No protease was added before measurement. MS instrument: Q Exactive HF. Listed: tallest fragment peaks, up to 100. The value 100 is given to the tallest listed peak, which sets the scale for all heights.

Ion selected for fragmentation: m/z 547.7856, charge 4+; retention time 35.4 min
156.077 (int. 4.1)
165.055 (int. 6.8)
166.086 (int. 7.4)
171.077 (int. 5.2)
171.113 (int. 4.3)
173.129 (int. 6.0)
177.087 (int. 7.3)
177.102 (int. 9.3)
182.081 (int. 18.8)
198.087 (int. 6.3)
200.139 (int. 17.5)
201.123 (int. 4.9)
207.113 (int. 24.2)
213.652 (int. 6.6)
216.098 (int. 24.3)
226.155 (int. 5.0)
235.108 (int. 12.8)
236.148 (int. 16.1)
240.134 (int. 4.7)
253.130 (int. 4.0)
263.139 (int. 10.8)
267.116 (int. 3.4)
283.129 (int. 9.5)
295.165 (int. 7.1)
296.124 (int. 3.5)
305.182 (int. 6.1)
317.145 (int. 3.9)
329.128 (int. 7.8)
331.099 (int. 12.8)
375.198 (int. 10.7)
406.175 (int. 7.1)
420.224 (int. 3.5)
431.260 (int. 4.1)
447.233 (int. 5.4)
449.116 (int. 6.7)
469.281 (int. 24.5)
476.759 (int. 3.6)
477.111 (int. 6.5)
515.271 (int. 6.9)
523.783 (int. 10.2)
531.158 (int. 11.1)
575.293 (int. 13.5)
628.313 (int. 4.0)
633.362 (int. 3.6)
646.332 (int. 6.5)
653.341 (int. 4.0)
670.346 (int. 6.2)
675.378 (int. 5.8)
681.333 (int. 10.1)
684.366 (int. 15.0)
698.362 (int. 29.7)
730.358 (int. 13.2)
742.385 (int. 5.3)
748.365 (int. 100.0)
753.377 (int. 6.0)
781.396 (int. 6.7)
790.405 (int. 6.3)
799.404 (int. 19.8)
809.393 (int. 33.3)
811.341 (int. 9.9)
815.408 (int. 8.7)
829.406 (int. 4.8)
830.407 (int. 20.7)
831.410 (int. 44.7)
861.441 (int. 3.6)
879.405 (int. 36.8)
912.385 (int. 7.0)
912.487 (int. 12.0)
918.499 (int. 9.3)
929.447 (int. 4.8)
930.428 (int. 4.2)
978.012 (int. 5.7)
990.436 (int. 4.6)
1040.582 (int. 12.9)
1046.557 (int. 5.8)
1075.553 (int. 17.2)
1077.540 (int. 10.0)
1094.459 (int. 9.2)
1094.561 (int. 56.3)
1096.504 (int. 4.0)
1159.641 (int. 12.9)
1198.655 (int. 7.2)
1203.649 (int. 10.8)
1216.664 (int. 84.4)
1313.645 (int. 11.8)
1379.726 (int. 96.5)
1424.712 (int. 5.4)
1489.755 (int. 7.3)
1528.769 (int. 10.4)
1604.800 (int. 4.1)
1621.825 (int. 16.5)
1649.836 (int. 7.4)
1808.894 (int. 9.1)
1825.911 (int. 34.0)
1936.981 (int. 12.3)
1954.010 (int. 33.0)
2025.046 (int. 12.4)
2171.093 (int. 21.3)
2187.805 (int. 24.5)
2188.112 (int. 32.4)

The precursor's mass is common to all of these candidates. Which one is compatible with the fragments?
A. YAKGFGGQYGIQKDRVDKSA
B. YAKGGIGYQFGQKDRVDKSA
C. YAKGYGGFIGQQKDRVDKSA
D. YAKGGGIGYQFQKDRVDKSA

Answer: A
For the b and y ions, the match counts are 18 for A, 12 for B, 12 for C and 12 for D.

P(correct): 0.99
Peaks accounted for: [(748.365, "b14-H2O²⁺"), (1379.726, "y12"), (1216.664, "y11"), (1094.561, "precursor²⁺"), (1825.911, "y17"), (809.393, "b8"), (1954.010, "y18"), (2188.112, "precursor"), (207.113, "a2"), (200.139, "internal-AK"), (1621.825, "y15"), (1159.641, "y10"), (235.108, "b2"), (2025.046, "y19"), (1936.981, "y18-NH3"), (523.783, "y9²⁺"), (681.333, "b7"), (918.499, "y8"), (1808.894, "y17-NH3"), (177.087, "y2"), (1198.655, "y11-H2O"), (406.175, "internal-GGQY"), (515.271, "y9-NH3²⁺"), (781.396, "a8"), (790.405, "y7"), (305.182, "y3"), (675.378, "y6"), (1046.557, "y9"), (171.113, "internal-GI"), (1604.800, "y15-NH3"), (653.341, "a7"), (420.224, "b4")]